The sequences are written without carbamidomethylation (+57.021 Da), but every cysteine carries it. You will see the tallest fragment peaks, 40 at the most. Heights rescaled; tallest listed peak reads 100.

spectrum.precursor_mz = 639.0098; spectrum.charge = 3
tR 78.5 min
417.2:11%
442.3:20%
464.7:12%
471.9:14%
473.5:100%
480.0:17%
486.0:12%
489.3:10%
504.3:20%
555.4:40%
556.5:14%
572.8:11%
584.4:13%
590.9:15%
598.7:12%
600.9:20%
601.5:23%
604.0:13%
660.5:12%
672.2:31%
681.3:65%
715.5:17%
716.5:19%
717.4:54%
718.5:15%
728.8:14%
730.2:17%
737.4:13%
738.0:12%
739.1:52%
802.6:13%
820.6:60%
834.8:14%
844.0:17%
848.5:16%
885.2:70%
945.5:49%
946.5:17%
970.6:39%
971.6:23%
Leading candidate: TKVLICGPTPMVNSLRE, probability 99%
Calculated mass: 1914.0067 Da; Error: +0.5 ppm; Intensity explained: 55%; Backbone bonds with an ion: 8 of 16; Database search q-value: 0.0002; Protein match: NADH-cytochrome b5 reductase 1 (cbr1, O74557); Residues: 262-278; Taxon: Schizosaccharomyces pombe; Order not shown by the fragments: T1-L4, G7-T9, V12-N13, L15-E17
Fragment matches: 417.2 is y3, 504.3 is y4, 717.4 is y6, 848.5 is y7, 945.5 is y8, 473.5 is y8 2+, 600.9 is y11 2+, 681.3 is y12 2+, 737.4 is y13 2+, 442.3 is b4, 555.4 is b5, 715.5 is b6, 970.6 is b9, 486.0 is b9 2+, 590.9 is b11-H2O 2+, 556.5 is b5 isotope, 718.5 is y6 isotope, 946.5 is y8 isotope, 971.6 is b9 isotope

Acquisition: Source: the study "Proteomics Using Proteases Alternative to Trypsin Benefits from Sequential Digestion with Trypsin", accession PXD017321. Organism: Schizosaccharomyces pombe OY26. Conditions of this sample: strain: oy26; material: whole cell lysate; extract: in-gel digest with GluC. The protease here was Glu-C. Tandem mass spectra were obtained on LTQ Orbitrap Elite by means of CID fragmentation. Fragment m/z values are accurate only to about 0.5.